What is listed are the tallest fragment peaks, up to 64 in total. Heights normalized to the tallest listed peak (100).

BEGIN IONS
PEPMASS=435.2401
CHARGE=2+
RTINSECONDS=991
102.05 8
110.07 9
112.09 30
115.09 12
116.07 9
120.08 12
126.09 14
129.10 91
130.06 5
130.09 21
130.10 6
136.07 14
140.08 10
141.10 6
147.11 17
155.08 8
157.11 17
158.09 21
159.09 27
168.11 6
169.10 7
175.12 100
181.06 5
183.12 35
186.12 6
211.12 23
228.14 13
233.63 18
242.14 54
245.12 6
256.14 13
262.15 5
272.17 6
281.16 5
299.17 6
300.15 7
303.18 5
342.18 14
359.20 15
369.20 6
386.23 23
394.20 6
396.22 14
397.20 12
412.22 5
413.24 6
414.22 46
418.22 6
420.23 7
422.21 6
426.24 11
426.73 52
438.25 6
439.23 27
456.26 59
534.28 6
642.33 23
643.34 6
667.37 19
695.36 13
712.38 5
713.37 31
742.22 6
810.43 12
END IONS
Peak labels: 112.09 (immonium R-NH3), 157.11 (y1-H2O), 158.09 (y1-NH3), 159.09 (immonium W), 175.12 (y1), 211.12 (b2-NH3), 228.14 (b2), 245.12 (y2-NH3), 256.14 (b4++), 262.15 (y2), 342.18 (y3-NH3), 359.20 (y3), 386.23 (a3), 397.20 (b3-NH3), 414.22 (b3), 426.24 (parent-H2O++), 426.73 (parent-NH3++), 438.25 (y4-H2O), 439.23 (y4-NH3), 456.26 (y4), 642.33 (y5), 695.36 (b6), 713.37 (y6)
Candidate peptides:
- RAWPPSR: 99%
Molecular formula: C39H60N14O9
Calculated monoisotopic mass: 868.4668 Da
Explained intensity: 53%
Residues whose order the peaks leave open: none

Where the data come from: Experimental condition: run type: standard. Precursors were fragmented using HCD. No biological sample was used; the peptides were synthesised.